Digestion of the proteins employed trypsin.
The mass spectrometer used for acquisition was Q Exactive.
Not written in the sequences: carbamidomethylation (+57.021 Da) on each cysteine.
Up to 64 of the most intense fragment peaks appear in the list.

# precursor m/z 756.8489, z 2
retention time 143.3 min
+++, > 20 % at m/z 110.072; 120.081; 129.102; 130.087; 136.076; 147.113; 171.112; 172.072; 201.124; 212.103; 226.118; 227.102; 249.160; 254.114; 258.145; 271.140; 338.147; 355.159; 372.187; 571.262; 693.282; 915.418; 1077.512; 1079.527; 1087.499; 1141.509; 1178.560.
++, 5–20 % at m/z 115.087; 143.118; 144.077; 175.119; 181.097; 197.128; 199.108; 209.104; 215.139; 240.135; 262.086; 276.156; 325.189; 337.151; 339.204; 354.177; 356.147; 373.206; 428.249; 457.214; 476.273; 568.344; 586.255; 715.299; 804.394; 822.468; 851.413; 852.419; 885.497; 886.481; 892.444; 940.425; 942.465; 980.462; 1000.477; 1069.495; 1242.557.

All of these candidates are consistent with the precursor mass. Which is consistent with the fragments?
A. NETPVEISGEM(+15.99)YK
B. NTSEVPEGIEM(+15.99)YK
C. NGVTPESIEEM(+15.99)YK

Option C, NGVTPESIEEM(+15.99)YK. Totals of matched b and y ions: 3 for A, 3 for B and 11 for C.

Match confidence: 99%
Peak annotations: y1-H2O at 129.102; y1-NH3 at 130.087; imm(Y) at 136.076; a2 at 144.077; y1 at 147.113; b2 at 172.072; internal GVT-H2O at 240.135; b3-NH3 at 254.114; internal GVT at 258.145; b3 at 271.140; b4-H2O at 354.177; b4-NH3 at 355.159; b4 at 372.187; y3 at 457.214; y9(2+) at 571.262; y4 at 586.255; y5 at 715.299; y7-CH4SO at 851.413; y7-CH4SO+i at 852.419; y7 at 915.418; y8-CH4SO at 980.462; y9-CH4SO at 1077.512; y9 at 1141.509; y10-CH4SO at 1178.560; y10 at 1242.557